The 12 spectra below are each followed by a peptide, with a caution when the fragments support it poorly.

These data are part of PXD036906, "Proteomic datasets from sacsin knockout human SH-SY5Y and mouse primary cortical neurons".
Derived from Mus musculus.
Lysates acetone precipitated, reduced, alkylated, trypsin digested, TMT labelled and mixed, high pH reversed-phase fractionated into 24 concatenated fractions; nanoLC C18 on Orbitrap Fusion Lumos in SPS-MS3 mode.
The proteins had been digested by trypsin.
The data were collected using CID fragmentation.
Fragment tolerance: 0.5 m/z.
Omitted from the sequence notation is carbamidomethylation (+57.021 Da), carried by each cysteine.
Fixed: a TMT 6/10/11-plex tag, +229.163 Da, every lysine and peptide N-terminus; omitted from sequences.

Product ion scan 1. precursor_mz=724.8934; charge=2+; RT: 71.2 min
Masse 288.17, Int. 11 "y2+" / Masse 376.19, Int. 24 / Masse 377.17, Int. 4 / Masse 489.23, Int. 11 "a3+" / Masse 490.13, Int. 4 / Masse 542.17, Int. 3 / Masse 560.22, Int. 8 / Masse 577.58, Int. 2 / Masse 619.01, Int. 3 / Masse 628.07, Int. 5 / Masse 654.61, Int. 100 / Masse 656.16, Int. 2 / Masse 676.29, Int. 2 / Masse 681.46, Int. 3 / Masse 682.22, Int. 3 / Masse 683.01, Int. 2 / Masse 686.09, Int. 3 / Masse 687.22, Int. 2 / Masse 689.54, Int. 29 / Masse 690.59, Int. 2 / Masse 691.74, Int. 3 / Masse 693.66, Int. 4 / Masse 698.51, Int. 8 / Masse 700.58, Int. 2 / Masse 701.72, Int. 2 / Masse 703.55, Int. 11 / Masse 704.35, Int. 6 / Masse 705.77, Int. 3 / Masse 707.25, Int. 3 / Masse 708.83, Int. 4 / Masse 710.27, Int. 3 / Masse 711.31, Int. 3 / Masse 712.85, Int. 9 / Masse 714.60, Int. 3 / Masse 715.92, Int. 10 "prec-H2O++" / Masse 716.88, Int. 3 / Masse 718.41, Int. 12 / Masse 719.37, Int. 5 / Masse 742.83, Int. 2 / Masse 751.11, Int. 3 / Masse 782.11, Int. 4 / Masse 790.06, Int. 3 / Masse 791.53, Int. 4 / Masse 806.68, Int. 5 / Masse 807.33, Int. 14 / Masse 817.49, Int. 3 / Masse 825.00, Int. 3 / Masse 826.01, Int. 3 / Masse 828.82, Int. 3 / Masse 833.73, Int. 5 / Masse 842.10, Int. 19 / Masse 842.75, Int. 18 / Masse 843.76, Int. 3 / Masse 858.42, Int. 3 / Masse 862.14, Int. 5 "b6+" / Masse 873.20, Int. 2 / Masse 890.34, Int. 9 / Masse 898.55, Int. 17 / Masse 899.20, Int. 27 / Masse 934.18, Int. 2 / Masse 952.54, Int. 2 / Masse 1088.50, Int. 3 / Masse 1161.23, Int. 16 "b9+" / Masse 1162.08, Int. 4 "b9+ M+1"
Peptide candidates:
1. MGVMTLPSDLR - very weak

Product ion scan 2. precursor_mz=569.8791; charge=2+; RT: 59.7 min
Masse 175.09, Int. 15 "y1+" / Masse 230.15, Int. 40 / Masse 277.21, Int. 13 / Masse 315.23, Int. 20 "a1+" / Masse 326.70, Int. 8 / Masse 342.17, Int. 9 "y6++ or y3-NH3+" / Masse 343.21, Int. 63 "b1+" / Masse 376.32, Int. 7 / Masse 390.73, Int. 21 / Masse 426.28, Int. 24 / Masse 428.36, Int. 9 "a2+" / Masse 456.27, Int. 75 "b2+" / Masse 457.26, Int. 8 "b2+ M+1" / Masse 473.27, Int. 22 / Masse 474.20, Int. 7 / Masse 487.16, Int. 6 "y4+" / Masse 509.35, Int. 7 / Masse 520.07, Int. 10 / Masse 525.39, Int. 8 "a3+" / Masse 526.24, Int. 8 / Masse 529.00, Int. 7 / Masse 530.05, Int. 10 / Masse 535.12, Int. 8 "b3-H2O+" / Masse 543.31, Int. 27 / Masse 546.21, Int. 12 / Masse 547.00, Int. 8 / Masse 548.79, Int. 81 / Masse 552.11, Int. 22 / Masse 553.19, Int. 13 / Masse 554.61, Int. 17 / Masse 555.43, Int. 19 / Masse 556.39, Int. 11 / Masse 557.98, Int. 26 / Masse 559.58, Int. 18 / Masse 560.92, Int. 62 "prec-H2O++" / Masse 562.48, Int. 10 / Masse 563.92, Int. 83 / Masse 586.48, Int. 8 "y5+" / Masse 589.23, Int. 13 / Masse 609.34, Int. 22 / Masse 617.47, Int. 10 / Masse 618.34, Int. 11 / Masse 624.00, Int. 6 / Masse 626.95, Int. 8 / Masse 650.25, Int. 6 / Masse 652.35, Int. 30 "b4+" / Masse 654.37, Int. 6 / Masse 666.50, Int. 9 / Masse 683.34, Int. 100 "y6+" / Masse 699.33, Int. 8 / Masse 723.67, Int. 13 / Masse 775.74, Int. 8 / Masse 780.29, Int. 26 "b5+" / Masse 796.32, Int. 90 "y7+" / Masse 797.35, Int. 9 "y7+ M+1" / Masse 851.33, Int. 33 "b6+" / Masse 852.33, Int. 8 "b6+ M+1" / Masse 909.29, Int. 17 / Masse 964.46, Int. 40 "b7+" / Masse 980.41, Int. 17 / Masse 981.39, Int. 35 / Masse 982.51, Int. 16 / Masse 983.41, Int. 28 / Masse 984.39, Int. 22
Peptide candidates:
1. ILPVQAIR - strong

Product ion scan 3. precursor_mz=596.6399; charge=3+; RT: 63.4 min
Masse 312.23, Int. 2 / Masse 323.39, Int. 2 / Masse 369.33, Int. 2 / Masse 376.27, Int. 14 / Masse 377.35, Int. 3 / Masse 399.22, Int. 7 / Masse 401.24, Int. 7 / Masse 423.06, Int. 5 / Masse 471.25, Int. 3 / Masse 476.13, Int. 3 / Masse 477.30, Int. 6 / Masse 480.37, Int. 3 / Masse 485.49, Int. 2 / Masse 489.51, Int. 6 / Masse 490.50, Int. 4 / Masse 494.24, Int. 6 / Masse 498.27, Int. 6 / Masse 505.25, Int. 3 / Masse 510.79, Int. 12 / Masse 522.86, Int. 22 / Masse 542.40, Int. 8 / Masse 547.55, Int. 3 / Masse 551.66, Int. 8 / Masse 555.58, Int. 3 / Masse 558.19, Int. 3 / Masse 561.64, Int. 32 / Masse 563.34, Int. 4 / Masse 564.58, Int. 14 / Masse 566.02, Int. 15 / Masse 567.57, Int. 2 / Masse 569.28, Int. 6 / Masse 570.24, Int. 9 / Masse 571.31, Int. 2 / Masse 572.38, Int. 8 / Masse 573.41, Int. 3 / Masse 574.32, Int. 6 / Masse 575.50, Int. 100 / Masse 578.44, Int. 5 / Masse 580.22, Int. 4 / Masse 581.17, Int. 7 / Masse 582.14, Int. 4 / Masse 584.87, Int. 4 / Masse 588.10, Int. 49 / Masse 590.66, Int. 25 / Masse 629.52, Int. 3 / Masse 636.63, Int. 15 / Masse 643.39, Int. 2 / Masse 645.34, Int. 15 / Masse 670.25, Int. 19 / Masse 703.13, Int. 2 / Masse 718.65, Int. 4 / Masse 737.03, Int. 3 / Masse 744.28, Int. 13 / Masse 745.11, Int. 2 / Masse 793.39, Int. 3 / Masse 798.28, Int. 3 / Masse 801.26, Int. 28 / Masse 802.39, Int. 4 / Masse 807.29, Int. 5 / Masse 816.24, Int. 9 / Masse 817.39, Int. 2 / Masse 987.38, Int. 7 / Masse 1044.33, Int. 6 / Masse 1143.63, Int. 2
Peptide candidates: unassigned

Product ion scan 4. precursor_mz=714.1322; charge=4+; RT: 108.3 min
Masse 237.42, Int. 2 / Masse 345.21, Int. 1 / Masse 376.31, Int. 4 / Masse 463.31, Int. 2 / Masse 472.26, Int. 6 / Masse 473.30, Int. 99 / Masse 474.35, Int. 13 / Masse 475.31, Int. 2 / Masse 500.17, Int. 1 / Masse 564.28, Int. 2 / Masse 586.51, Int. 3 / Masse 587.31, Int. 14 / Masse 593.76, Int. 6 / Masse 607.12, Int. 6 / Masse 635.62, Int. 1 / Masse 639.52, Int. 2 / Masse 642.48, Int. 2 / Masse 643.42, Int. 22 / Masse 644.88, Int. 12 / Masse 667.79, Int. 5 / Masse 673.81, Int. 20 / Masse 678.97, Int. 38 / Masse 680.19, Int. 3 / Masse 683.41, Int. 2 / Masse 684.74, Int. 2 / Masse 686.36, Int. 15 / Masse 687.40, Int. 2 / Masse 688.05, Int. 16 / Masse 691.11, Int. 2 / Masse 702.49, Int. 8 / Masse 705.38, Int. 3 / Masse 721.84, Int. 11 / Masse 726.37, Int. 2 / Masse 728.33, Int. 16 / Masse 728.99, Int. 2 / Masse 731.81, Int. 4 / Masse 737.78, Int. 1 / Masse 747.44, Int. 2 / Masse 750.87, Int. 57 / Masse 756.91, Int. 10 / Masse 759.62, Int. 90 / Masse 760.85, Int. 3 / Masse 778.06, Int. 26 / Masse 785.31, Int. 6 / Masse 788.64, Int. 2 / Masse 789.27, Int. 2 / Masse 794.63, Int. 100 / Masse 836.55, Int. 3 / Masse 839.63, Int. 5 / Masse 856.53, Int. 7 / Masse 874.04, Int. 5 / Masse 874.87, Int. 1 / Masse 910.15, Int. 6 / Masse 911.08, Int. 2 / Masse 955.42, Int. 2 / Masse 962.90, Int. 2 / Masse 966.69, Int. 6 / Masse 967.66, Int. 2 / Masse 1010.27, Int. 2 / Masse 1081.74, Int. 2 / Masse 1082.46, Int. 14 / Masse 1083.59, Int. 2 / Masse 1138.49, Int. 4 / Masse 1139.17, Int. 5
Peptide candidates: unassigned

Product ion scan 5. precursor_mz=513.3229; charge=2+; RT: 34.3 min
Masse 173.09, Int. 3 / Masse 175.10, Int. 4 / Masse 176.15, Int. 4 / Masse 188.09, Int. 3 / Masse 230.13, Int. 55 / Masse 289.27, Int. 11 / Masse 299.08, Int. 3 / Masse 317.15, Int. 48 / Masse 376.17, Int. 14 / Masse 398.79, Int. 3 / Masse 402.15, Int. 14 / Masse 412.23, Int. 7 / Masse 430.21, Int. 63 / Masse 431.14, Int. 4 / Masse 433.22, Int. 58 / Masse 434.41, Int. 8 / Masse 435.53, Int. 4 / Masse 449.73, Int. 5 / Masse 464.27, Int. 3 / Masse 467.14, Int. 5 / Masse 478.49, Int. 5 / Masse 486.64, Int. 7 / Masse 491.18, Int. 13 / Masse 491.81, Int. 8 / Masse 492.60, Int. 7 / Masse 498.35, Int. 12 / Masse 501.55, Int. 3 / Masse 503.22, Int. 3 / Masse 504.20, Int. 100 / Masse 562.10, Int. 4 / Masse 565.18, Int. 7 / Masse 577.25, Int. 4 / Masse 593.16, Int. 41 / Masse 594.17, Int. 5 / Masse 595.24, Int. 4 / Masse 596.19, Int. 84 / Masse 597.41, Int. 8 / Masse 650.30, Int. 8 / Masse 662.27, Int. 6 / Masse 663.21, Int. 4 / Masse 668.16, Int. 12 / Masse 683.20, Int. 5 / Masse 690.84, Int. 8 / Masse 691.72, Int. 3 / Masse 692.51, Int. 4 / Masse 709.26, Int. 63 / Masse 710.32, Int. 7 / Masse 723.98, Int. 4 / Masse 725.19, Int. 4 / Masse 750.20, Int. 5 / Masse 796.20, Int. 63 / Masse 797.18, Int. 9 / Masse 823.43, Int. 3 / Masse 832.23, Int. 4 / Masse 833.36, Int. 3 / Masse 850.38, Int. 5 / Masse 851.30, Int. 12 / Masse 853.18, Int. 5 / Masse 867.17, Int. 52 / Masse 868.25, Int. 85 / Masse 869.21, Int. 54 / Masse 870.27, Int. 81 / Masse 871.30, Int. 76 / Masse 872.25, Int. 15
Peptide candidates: unidentified

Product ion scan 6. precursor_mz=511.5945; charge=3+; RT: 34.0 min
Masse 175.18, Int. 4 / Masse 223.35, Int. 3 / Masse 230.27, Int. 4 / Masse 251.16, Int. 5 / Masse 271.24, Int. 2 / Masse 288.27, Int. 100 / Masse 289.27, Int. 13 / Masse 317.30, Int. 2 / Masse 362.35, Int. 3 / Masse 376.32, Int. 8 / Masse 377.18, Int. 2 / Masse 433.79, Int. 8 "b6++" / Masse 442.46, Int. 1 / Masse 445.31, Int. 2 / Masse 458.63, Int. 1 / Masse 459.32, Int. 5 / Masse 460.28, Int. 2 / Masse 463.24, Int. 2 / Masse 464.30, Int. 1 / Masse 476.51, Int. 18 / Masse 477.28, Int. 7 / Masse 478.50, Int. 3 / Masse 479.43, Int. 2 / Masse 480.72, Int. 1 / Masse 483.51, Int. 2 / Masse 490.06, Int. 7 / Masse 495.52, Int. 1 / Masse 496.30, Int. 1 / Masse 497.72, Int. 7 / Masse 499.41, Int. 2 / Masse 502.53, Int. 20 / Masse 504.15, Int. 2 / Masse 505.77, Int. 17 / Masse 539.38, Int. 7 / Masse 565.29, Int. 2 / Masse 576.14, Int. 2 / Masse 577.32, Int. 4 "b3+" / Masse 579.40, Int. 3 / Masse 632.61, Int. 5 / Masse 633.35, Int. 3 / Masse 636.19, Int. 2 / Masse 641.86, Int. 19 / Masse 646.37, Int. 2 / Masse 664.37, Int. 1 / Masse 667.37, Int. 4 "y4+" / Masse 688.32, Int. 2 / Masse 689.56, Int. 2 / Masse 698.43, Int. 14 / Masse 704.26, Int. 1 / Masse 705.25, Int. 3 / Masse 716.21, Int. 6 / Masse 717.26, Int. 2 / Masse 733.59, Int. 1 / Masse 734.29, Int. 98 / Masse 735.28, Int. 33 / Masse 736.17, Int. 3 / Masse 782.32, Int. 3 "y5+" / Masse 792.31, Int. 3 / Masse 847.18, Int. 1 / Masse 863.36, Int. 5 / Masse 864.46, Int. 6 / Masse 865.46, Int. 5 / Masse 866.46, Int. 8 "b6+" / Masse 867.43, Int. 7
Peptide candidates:
1. M(+15.99)EASSDGSFK - moderate

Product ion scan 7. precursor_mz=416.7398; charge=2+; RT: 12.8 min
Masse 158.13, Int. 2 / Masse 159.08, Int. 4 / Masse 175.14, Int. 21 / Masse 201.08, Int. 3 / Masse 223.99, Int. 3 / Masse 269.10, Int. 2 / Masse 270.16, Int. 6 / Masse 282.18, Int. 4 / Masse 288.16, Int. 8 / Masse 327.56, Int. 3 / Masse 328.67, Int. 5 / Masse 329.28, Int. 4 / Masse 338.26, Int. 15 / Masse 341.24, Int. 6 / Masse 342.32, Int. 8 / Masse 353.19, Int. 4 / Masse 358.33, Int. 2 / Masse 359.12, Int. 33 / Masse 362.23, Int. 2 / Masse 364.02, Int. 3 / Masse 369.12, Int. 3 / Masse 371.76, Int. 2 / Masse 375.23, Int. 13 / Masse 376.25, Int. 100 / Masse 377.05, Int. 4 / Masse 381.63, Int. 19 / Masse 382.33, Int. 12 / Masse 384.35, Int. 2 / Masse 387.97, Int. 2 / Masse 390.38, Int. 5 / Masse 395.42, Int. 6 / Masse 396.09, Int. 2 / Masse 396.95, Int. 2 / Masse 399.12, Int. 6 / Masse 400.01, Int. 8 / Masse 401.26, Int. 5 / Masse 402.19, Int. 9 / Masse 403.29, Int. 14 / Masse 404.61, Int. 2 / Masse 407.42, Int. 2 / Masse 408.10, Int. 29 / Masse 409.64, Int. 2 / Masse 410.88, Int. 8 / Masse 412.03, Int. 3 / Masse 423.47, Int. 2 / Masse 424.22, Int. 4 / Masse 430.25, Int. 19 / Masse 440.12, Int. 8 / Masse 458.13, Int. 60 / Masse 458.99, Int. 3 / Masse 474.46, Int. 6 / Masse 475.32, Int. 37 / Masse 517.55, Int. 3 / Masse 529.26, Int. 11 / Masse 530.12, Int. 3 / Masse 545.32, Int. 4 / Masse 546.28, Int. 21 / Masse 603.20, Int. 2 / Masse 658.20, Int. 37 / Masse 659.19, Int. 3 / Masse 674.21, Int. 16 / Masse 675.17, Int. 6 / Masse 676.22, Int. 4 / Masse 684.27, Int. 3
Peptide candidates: unidentified

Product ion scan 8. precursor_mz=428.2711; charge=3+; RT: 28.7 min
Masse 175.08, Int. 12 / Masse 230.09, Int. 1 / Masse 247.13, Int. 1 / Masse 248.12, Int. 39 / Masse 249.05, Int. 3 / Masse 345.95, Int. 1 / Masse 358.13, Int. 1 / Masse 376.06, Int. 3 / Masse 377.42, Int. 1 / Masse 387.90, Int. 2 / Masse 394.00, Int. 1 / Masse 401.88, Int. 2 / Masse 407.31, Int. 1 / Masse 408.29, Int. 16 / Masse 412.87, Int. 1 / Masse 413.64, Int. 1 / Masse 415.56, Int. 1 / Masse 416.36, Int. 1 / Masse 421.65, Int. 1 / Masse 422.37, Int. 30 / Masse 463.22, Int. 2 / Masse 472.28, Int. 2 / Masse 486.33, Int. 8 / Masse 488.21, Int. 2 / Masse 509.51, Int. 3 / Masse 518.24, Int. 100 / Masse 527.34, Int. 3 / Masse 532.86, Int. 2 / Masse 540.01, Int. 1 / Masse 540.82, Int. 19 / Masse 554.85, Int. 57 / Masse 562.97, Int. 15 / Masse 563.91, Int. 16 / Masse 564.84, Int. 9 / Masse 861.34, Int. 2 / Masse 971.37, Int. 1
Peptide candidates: none found

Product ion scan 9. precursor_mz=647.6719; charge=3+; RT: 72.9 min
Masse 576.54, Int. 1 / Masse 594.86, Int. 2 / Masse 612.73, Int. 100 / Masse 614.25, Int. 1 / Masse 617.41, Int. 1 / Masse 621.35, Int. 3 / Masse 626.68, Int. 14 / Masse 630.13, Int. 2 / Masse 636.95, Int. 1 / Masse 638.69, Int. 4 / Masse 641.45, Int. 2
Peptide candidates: unassigned

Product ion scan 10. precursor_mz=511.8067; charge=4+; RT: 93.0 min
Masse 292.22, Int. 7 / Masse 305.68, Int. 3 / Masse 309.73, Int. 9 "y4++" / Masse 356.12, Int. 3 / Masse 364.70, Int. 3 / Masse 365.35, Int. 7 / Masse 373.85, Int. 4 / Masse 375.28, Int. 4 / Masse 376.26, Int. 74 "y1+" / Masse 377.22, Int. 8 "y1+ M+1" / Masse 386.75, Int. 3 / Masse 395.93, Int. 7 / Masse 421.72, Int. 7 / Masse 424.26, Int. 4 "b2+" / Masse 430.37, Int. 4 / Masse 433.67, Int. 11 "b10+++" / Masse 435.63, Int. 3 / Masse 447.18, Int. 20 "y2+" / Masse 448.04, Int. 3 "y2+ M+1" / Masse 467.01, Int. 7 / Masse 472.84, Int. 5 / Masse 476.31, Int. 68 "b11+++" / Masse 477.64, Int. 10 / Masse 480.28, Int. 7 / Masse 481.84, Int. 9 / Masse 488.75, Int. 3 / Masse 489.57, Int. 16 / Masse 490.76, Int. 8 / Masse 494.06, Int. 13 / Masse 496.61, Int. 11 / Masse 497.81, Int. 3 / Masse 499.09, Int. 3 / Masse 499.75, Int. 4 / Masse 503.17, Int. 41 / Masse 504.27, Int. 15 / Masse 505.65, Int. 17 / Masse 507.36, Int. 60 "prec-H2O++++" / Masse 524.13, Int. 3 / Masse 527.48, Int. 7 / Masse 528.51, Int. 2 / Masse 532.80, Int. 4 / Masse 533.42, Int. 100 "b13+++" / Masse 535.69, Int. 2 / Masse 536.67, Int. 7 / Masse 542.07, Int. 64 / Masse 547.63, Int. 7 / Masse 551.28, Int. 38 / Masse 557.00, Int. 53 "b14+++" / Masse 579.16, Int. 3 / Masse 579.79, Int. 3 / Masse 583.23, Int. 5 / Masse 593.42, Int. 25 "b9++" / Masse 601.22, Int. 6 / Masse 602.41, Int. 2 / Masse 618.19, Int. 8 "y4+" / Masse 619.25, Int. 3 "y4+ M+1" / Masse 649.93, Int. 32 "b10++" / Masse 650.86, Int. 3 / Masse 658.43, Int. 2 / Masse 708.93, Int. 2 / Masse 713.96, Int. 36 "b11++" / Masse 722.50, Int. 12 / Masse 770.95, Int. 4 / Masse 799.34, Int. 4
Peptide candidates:
1. GHADIVHLLLQNGAK - strong

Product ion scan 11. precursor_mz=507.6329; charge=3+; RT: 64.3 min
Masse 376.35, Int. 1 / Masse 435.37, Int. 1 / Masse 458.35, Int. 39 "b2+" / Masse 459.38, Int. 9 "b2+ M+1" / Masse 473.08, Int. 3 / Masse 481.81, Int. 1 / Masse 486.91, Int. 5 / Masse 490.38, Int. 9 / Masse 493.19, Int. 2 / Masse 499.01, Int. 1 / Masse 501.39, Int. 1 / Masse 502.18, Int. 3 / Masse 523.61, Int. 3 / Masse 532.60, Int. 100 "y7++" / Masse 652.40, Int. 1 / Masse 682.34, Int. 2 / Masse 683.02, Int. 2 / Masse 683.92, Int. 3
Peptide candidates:
1. LDPTGRFEK - weak

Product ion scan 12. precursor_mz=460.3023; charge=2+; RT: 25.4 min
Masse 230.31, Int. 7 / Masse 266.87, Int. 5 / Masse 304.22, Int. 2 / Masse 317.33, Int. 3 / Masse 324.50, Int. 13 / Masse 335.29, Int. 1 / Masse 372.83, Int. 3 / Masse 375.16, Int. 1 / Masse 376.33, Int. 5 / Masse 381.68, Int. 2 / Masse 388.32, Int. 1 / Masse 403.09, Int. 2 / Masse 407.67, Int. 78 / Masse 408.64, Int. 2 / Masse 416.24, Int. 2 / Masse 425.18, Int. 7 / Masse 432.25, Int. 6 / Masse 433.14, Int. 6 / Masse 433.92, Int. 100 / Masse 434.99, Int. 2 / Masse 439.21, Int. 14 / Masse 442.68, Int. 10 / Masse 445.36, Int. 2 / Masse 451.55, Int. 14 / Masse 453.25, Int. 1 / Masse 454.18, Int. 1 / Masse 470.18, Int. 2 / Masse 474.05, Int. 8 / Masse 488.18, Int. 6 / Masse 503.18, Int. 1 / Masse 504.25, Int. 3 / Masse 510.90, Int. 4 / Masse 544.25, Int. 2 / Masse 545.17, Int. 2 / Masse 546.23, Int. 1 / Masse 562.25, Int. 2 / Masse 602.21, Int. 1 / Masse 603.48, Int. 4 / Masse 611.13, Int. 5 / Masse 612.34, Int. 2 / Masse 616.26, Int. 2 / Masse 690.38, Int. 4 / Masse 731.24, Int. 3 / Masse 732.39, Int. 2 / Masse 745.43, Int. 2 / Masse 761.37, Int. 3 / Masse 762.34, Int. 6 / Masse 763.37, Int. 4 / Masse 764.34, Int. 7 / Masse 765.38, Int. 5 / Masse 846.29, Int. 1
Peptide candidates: no reliable match